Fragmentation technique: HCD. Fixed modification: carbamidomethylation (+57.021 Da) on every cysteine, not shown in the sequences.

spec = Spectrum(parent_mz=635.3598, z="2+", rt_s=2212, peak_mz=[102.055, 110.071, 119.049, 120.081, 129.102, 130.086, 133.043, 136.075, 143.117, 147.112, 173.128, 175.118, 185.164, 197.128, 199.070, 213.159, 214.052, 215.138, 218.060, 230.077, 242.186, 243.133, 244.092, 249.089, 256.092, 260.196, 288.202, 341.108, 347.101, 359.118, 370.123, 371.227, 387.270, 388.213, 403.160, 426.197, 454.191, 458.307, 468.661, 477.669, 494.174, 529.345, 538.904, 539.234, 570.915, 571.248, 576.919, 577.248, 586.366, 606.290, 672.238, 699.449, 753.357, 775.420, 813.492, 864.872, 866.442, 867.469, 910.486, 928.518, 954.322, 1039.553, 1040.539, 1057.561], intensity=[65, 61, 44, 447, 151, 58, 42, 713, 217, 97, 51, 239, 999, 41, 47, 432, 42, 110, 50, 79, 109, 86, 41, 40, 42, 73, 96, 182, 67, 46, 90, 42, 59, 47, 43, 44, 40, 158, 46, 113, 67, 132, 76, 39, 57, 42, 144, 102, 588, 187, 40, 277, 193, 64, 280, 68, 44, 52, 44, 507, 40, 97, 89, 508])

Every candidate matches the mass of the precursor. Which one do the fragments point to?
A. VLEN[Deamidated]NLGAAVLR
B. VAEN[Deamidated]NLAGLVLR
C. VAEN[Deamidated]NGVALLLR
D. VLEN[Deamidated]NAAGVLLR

A, namely VLEN[Deamidated]NLGAAVLR. The matched b and y ions number 11 for A, 3 for B, 2 for C and 7 for D.

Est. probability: 98%
Fragment annotation: 102.055 imm E, 175.118 y1, 185.164 a2, 213.159 b2, 215.138 int(LE-28), 230.077 int(N[Deamidated]N), 243.133 int(LE), 288.202 y2, 341.108 int(EN[Deamidated]N-18), 359.118 int(EN[Deamidated]N), 387.270 y3, 458.307 y4, 529.345 y5, 586.366 y6, 699.449 y7, 813.492 y8, 928.518 y9, 1039.553 y10-18, 1040.539 y10-17, 1057.561 y10